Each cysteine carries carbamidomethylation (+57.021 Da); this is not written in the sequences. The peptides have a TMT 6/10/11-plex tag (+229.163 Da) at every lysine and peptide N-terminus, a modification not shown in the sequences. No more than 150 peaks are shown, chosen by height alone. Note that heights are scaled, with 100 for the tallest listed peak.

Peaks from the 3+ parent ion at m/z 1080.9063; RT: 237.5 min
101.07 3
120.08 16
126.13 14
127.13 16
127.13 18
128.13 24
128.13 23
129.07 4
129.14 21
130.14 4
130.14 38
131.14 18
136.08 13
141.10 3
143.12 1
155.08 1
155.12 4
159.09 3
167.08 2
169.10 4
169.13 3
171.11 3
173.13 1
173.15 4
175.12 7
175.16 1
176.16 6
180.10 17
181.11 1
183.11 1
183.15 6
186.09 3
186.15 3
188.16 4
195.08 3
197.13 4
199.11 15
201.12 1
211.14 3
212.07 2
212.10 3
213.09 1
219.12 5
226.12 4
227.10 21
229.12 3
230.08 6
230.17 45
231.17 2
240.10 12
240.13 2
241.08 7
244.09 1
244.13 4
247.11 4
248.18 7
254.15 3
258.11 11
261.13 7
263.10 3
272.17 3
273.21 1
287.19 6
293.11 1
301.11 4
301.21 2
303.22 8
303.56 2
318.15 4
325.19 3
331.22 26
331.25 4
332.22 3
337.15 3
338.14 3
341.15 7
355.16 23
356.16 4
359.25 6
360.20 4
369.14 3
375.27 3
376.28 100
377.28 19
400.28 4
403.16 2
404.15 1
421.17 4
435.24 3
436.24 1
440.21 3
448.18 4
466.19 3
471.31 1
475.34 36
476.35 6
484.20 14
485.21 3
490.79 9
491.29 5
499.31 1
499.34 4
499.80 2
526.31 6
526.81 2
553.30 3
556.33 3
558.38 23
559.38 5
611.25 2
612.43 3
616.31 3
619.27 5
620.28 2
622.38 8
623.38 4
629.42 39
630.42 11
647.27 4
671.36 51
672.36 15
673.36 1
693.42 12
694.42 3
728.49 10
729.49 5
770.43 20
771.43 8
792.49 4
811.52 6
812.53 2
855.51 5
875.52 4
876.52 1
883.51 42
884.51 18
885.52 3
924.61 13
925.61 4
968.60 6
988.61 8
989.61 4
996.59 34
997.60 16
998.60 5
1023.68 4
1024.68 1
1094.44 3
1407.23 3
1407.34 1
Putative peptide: TPAGDVLIPEQEYFDNAVLM[+15.9949]VAM[+15.9949]VK - 0.99
PTMs: oxidation on M20 and oxidation on M23
Chemical formula: C140[13C]8H236N30[15N]2O44S2
Theoretical neutral mass: 3239.6864 Da
Explained intensity: 83%
Backbone bonds with an ion: 13 of 24
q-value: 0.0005
Observed mass: 3239.697 Da
Residues whose order the peaks leave open: P9-M20
Peak annotations: 376.28 = y1 | 475.34 = y2 | 622.38 = y3 | 693.42 = y4 | 792.49 = y5 | 1407.23 = y23 2+ | 331.22 = b1 | 499.31 = b3 | 556.33 = b4 | 671.36 = b5 | 770.43 = b6 | 883.51 = b7 | 996.59 = b8 | 359.25 = y1-NH3 | 558.38 = y3-CH4SO | 629.42 = y4-CH4SO | 728.49 = y5-CH4SO | 875.52 = y6-CH4SO | 988.61 = y7-CH4SO | 303.22 = a1 | 400.28 = a2 | 471.31 = a3 | 855.51 = a7 | 968.60 = a8 | 129.07 = int. AG | 141.10 = int. PA-CO | 143.12 = int. AV-CO | 169.10 = int. PA | 171.11 = int. AV | 183.15 = int. IP-CO | 186.09 = int. NA | 199.11 = int. PE-CO | 211.14 = int. IP | 219.12 = int. M[+15.9949]V-CO | 226.12 = int. PAG | 227.10 = int. PE | 230.08 = int. DN | 240.10 = int. EQ-H2O | 244.09 = int. AGD | 247.11 = int. M[+15.9949]V | 258.11 = int. EQ | 261.13 = int. LM[+15.9949] | 263.10 = int. FD | 293.11 = int. EY | 301.11 = int. DNA | 318.15 = int. M[+15.9949]VA | 337.15 = int. PEQ-H2O | 341.15 = int. PAGD | 355.16 = int. PEQ | 360.20 = int. VLM[+15.9949] | 403.16 = int. QEY-H2O | 421.17 = int. QEY | 440.21 = int. PAGDV | 448.18 = int. FDNA | 484.20 = int. PEQE | 553.30 = int. PAGDVL | 647.27 = int. PEQEY | 101.07 = immonium Q | 120.08 = immonium F | 136.08 = immonium Y | 230.17 = cleaved tag | 126.13 = tag reporter | 127.13 = tag reporter | 127.13 = tag reporter | 128.13 = tag reporter | 128.13 = tag reporter | 129.14 = tag reporter | 130.14 = tag reporter | 130.14 = tag reporter | 131.14 = tag reporter | 231.17 = cleaved tag M+1 | 332.22 = b1 M+1 | 356.16 = int. PEQ M+1 | 377.28 = y1 M+1 | 476.35 = y2 M+1 | 485.21 = int. PEQE M+1 | 559.38 = y3-CH4SO M+1 | 623.38 = y3 M+1 | 630.42 = y4-CH4SO M+1 | 672.36 = b5 M+1 | 673.36 = b5 M+2 | 694.42 = y4 M+1 | 729.49 = y5-CH4SO M+1 | 771.43 = b6 M+1 | 876.52 = y6-CH4SO M+1 | 884.51 = b7 M+1 | 885.52 = b7 M+2 | 989.61 = y7-CH4SO M+1 | 997.60 = b8 M+1 | 998.60 = b8 M+2

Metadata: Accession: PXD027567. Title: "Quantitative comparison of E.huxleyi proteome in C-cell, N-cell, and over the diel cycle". The specimen is from Emiliania huxleyi. Digestion enzyme: trypsin. MS/MS on Q Exactive HF, fragmentation by HCD.